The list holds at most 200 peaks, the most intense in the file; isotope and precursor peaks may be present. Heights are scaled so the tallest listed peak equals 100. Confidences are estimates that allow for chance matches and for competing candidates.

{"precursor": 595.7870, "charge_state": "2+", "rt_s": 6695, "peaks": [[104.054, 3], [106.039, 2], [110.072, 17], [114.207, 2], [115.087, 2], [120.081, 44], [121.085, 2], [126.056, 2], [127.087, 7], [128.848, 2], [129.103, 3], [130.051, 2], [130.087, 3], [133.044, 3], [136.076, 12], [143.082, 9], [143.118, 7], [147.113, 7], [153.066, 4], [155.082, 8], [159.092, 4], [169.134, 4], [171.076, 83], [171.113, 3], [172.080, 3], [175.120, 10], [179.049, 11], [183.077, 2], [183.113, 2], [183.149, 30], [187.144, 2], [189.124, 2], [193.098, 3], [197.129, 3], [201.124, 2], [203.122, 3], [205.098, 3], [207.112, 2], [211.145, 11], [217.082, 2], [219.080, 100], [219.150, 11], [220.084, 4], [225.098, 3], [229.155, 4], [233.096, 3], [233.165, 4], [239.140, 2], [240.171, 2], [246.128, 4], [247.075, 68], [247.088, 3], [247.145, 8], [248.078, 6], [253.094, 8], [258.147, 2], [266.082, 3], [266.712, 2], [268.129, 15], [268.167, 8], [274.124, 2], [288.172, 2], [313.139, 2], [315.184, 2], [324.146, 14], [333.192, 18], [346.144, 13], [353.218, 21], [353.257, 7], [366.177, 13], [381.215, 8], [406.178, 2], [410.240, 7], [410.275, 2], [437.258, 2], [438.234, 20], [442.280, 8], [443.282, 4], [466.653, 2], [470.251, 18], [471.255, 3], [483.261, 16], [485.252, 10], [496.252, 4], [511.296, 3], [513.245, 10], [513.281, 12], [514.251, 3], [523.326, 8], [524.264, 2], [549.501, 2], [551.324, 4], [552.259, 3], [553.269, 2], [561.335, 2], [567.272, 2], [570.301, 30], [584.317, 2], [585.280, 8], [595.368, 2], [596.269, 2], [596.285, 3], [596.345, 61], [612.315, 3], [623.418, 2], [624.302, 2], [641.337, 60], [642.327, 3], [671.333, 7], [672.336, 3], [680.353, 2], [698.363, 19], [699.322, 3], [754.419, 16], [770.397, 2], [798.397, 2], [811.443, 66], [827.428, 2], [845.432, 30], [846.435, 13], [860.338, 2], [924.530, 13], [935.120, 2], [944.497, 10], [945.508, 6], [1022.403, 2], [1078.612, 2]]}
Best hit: DMVFLDHWK - almost certain
Modified residues: none; Molecular formula: C56H79N13O14S; Calculated mass: 1189.5590 Da; Matched intensity: 36%; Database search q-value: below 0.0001; Source protein: Catechol O-methyltransferase (COMT, P21964); Position in protein: 186-194; Protein's organism: Homo sapiens; Precursor neutral mass: 1189.559 Da
Explained peaks:
  219.08 a2
  247.08 b2
  120.08 F immonium
  845.43 y6
  698.36 y5
  333.19 y2
  470.25 y3
  110.07 H immonium
  366.18 LDH internal
  846.44 y6 iso1
  346.14 b3
  944.50 y7
  513.25 FLDH internal
  585.28 y4
  147.11 y1
  248.08 b2 iso1
  945.51 y7 iso1
  159.09 W immonium
  220.08 a2 iso1
  130.09 y1-17
  104.05 M immonium
  129.10 y1-18
  471.26 y3 iso1
  552.26 LDHW internal
  514.25 FLDH internal iso1
  680.35 y5-18
  567.27 y4-18
  121.09 F immonium iso1
  827.43 y6-18
  315.18 y2-18

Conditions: This sample is of Homo sapiens origin. Experimental condition: material: brain microvessels; extract: tryptic peptides (FASP). Peptides were generated by digestion with trypsin. The instrument in this experiment was Q Exactive HF; ions were fragmented by HCD.